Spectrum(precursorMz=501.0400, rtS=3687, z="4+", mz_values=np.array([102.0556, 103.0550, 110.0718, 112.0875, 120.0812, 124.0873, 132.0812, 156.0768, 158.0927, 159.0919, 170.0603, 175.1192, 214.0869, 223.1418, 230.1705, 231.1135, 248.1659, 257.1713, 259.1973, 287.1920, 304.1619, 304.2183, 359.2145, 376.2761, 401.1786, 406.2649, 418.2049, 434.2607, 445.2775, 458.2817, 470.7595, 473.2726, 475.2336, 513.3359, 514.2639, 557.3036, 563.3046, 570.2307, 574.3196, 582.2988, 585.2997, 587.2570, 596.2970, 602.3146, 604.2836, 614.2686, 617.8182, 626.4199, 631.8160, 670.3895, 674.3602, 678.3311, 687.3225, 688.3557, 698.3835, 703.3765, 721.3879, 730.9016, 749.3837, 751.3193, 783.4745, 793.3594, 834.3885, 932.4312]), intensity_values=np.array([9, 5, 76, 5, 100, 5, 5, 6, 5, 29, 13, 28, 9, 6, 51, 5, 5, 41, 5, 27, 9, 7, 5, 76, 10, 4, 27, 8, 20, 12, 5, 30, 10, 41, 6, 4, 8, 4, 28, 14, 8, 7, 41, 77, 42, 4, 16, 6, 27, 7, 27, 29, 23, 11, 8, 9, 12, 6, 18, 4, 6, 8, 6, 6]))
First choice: [+229.1629]-GFEDDRIEALLHK[+229.1629]
Assignment confidence: fairly high
Elemental formula: C84[13C]8H147N21[15N]2O26; Bonds covered: 11 of 12; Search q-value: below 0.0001; Order not fixed by the main ion series: I7-E8
Matched peaks: 102.0556 = immonium E, 110.0718 = immonium H, 112.0875 = immonium R-NH3, 120.0812 = immonium F, 230.1705 = whole tag, 257.1713 = y2++, 259.1973 = a1+, 287.1920 = b1+, 376.2761 = y1+, 406.2649 = a2+, 434.2607 = b2+, 475.2336 = b6++, 513.3359 = y2+, 514.2639 = internal DRIE, 563.3046 = b3+, 596.2970 = b8++, 626.4199 = y3+, 631.8160 = b9++, 678.3311 = b4+, 688.3557 = b10++, 793.3594 = b5+, 932.4312 = b6-NH3+
Apparently also in the isolation window: [+229.1629]-GWEFM[+15.9949]WNER (3+), giving 175.1192 = y1+, 304.1619 = y2+, 418.2049 = y3+, 473.2726 = b2+, 602.3146 = b3+, 604.2836 = y4+, 749.3837 = b4+, 751.3193 = y5+

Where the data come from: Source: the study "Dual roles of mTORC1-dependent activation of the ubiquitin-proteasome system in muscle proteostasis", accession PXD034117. The origin of the sample is Mus musculus. Sample conditions: material: skeletal muscle. Proteins were subjected to digestion with trypsin. Spectra were acquired on Q Exactive HF.